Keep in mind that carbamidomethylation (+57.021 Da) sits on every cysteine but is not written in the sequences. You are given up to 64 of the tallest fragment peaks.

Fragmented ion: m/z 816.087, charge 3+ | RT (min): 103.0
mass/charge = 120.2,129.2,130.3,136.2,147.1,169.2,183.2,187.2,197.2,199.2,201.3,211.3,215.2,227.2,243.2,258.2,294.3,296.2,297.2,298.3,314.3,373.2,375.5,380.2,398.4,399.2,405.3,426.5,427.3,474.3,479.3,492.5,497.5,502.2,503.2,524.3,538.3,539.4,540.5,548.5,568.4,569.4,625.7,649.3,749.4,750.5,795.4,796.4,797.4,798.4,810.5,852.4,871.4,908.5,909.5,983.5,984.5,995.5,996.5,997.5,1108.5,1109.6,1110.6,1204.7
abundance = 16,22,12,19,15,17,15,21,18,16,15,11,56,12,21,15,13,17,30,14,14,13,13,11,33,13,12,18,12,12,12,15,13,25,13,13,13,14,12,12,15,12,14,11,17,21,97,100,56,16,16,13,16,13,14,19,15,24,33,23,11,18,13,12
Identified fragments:
mz,ion
147.1,y1 +K
294.3,y2 +F
538.3,y4 +DE
795.4,y6 +PC
398.4,y6++
908.5,y7 +I
995.5,y8 +S
1108.5,y9 +L
243.2,b2 +EI
539.4,b5 +PAQ
129.2,y1-H2O
405.3,y3-H2O
1204.7,y10-NH3
215.2,a2
120.2,immonium F
Assignment: EIPAQTVASASGLILSIPCDEFK
Probability correct: 0.90
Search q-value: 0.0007; Protein match: Uncharacterized protein (SPN3US_0117, G5DEL0); Position in protein: 9-31; Protein's organism: Salmonella phage; Measured neutral mass: 2445.239 Da; Residues whose order the peaks leave open: E1-I2, P3-Q5, T6-I14, P18-C19, D20-E21

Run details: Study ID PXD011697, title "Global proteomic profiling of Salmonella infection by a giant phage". Sample organism: Salmonella phage SPN3US. Sample conditions: material: cells; medium: M9CA medium with glucose. The protease used was trypsin. Spectrometer: Orbitrap Fusion Lumos. Expect fragment mass errors of up to 0.5 m/z.